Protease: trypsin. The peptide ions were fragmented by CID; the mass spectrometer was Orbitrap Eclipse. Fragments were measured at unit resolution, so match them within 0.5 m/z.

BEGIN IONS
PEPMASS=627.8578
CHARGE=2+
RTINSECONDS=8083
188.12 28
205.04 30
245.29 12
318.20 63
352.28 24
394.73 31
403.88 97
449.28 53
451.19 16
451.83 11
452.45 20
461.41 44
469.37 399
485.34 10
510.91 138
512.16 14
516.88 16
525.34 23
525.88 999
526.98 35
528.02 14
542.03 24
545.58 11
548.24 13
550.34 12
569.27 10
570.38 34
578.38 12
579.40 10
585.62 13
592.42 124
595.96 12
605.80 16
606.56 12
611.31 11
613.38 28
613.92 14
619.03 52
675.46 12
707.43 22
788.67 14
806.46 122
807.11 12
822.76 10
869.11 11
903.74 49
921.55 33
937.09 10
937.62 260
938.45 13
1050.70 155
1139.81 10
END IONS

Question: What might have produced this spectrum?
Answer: (+304.21)-LTSTVMLW
Probability correct: 99%
Other possibilities: none close

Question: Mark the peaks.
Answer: y1 +W 205.04; y2 +L 318.20; y3 +M 449.28; b4 707.43; b5 +V 806.46; b6 +M 937.62; b7 +L 1050.70; y1-NH3 188.12; precursor-H2O^2 619.03; b6 13C 938.45

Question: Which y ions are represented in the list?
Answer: y1, y2 and y3.

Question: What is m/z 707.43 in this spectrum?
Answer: That's b4 at m/z 707.43, in other words the first 4 residues (LTST), charge 1+.